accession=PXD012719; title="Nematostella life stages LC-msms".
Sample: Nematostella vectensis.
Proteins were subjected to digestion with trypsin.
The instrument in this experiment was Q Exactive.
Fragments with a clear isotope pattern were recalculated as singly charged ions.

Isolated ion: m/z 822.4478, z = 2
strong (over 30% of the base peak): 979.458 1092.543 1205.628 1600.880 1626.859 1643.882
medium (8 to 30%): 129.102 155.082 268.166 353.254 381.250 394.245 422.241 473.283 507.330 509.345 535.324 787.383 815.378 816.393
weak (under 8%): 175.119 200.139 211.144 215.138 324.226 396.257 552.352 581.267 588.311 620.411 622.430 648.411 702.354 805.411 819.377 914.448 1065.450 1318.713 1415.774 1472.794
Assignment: [Carbamyl]-KGPLIIYNNDQGLR (confidence 0.90)
Elemental formula: C72H118N22O22 | Monoisotopic mass: 1642.8791 Da | Explained intensity: 60% | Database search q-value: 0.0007 | Protein match: Large ribosomal subunit protein uL4 C-terminal domain-containing protein (NEMVEDRAFT_v1g237610, A7SZ61) | Protein's organism: Nematostella vectensis | Stretches of unproven order: Q11-L13
Annotation:
mz,ion
175.119,y1
473.283,y4
588.311,y5
702.354,y6
816.393,y7
979.458,y8
1092.543,y9
1205.628,y10
1318.713,y11
1415.774,y12
1472.794,y13
552.352,b5
422.241,b4-NH3
535.324,b5-NH3
648.411,b6-NH3
1643.882,p
155.082,internal GP
211.144,internal PL
268.166,internal GPL
324.226,internal PLI
381.250,internal GPLI